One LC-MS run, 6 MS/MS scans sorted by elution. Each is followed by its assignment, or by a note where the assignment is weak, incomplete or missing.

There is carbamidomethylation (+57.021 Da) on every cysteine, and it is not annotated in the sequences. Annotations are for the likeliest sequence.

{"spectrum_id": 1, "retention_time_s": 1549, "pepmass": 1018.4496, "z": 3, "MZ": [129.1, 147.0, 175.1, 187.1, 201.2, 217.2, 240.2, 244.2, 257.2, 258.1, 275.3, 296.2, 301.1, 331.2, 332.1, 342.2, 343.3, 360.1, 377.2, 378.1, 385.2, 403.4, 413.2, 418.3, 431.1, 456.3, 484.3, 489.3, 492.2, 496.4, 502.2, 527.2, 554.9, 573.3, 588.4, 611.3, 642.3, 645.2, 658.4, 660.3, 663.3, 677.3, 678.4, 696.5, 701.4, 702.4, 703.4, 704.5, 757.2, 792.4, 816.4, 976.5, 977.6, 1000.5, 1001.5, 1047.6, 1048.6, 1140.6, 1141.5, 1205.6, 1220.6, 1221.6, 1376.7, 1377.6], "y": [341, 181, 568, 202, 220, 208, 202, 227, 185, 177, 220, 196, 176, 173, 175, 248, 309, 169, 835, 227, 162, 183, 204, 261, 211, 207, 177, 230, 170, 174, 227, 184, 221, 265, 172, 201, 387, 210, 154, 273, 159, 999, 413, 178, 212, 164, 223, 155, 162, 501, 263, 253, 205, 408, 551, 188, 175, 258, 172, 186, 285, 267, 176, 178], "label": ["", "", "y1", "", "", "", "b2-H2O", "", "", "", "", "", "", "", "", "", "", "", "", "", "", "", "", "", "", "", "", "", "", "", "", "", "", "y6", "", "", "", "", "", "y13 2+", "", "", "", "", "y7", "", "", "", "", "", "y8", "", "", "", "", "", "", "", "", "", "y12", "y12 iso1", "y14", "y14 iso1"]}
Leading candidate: KEEQAASAAAEDTCDVGVSSDDDKGAQAAR at M+1
Confidence in the match: probable, 90%
Alternatives: nothing close
Explained intensity: 17%
Source protein: Phosphatidate phosphatase LPIN2 (LPIN2, Q92539)
Neutral mass: 3052.327 Da (M+1 peak)
Stretches of unproven order: K1-V16, S19-D22, G25-A29

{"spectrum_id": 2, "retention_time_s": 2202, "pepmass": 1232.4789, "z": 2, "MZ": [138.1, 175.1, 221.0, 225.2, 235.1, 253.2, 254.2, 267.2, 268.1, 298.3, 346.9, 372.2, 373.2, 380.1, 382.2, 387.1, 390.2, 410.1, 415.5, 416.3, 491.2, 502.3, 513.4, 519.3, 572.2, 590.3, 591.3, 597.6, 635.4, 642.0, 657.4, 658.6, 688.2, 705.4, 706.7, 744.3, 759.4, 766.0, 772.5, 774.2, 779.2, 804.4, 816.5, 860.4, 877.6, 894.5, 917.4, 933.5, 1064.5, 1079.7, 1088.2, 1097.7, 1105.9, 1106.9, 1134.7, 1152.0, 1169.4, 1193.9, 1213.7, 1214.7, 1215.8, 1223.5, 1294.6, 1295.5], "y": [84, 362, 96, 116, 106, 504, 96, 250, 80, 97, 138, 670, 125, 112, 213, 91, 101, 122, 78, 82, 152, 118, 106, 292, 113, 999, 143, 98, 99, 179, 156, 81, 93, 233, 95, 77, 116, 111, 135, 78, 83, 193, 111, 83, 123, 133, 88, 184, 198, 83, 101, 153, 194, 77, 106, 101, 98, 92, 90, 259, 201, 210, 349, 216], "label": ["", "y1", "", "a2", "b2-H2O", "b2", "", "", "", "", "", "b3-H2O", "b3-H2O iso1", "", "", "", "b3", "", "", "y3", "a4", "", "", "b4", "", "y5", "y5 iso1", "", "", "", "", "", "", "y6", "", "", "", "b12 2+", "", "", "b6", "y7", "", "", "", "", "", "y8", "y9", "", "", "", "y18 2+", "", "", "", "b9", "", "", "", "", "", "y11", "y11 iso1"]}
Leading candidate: HDHEMEDCDTEMEVDSSQLR at M+1
Confidence in the match: secure, 99%
Alternatives: nothing close
Explained intensity: 52%
Source protein: Ran-binding protein 9 (RANBP9, Q96S59)
Neutral mass: 2462.943 Da (M+1 peak)
Stretches of unproven order: H1-D2, M5-E6, D7-D9, T10-E11, Q18-L19

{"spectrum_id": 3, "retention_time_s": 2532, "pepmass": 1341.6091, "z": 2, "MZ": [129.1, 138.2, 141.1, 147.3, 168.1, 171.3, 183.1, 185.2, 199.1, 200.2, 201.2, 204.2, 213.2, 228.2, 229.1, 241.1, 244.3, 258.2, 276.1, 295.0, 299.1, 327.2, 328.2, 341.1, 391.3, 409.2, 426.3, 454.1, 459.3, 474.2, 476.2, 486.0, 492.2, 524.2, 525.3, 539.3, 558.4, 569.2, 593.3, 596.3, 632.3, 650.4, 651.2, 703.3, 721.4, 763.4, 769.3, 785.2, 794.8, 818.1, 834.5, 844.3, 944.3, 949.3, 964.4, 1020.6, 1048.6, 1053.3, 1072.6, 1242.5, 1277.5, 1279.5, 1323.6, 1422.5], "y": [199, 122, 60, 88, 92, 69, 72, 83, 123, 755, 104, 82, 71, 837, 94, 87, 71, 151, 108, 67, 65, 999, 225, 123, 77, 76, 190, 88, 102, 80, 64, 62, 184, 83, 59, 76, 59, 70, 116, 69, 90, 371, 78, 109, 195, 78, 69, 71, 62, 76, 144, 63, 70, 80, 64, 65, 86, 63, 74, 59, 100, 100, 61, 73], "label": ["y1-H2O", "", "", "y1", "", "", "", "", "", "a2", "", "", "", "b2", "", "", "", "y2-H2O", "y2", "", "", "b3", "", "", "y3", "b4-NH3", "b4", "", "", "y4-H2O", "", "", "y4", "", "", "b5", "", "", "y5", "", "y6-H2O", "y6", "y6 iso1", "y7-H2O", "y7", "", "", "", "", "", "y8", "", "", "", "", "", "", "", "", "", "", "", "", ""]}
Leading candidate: NIVVIDDDKSETCNEDLAGTTDEK at M+1
Confidence in the match: secure, 98%
Alternatives: nothing close
Explained intensity: 58%
Source protein: ETS-related transcription factor Elf-2 (ELF2, Q15723)
Neutral mass: 2681.204 Da (M+1 peak)
Stretches of unproven order: N1-I2, D6-D16

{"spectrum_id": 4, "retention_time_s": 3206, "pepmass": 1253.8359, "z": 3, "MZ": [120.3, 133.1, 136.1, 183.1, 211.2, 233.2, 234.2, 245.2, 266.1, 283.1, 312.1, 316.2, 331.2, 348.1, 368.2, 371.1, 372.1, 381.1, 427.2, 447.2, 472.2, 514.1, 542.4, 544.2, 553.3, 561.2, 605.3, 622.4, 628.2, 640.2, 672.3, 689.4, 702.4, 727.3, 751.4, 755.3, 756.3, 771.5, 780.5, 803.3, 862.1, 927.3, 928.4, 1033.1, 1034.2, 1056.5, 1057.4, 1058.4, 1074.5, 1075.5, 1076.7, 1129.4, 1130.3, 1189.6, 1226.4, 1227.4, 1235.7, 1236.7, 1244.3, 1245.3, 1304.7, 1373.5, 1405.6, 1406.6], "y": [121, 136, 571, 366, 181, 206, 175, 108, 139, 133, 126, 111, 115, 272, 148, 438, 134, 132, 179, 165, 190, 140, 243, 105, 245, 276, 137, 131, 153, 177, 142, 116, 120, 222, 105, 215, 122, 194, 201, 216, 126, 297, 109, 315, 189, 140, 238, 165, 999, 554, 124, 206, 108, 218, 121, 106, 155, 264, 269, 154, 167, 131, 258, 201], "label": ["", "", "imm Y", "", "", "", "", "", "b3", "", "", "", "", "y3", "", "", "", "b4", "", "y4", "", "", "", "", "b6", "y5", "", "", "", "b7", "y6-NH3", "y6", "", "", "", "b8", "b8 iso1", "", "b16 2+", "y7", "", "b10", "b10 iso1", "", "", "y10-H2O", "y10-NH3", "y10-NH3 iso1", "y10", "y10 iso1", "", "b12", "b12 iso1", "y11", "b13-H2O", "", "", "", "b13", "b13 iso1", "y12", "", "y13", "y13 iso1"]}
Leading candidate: AGHDGDSDGDSDDEEGYFICPITDDPSSNQNVNSK at M+2
Confidence in the match: secure, 99%
Alternatives: nothing close
Explained intensity: 55%
Source protein: Eukaryotic elongation factor 2 kinase (EEF2K, O00418)
Neutral mass: 3758.486 Da (M+2 peak)
Stretches of unproven order: A1-H3, G5-D6, G9-D10, S11-D12, E14-G16, Y17-I22, P26-S28, N33-K35

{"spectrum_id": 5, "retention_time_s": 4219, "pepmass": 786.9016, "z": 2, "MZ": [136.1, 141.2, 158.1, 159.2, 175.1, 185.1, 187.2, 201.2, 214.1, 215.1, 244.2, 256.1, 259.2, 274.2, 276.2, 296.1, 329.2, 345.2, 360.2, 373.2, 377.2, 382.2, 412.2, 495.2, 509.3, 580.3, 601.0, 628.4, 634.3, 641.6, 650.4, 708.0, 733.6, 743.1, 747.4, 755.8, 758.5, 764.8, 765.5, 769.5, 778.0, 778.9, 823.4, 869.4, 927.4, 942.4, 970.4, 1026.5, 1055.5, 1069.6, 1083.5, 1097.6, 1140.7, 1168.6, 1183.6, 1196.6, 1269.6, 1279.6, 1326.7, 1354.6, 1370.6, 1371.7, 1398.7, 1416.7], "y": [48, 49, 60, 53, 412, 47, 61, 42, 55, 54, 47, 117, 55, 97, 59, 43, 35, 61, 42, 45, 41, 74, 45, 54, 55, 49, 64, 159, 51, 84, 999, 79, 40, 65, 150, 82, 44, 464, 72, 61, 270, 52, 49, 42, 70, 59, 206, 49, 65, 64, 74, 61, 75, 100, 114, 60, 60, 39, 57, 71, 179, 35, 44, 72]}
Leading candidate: no peptide assigned
Neutral mass: 1571.789 Da

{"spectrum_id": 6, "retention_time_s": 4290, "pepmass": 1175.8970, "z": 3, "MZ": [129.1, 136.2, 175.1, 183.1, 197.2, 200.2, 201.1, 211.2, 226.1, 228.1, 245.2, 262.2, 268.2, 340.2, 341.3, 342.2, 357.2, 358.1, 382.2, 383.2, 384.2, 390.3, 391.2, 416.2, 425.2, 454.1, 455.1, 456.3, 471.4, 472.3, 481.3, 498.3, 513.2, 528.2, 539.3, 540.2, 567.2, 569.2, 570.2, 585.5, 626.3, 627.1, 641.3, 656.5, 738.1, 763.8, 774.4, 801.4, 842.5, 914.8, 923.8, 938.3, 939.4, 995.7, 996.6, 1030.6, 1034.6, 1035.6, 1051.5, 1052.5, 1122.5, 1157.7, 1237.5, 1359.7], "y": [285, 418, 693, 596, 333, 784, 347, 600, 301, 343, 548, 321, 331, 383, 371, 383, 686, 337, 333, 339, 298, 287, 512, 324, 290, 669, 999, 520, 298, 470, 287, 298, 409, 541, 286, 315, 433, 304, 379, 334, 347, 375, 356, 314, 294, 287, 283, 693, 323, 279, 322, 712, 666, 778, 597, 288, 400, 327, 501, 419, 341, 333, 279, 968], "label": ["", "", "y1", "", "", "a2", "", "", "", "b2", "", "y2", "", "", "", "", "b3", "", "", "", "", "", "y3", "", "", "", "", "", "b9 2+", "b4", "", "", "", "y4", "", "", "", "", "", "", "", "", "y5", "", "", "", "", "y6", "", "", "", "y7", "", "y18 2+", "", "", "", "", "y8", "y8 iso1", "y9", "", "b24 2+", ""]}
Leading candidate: QVEDLLTAACSSIFPGAGTNQELALHCLHESR at M+1
Confidence in the match: probable, 85%
Alternatives: something else [outside chance, 15%]
Explained intensity: 32%
Source protein: Mitotic deacetylase-associated SANT domain protein (MIDEAS, Q6PJG2)
Neutral mass: 3524.669 Da (M+1 peak)
Stretches of unproven order: Q1-V2, L5-A9, C10-F14, P15-L23

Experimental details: The sample was prepared from Homo sapiens. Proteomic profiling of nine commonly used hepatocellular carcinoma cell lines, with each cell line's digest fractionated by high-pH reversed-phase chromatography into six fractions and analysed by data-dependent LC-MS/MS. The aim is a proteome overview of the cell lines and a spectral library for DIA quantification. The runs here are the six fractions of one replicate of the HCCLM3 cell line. Proteins were proteolysed with trypsin. For these measurements the instrument was Q Exactive HF and fragmentation was done by HCD. Fragments were measured at unit resolution, so match them within 0.5 m/z.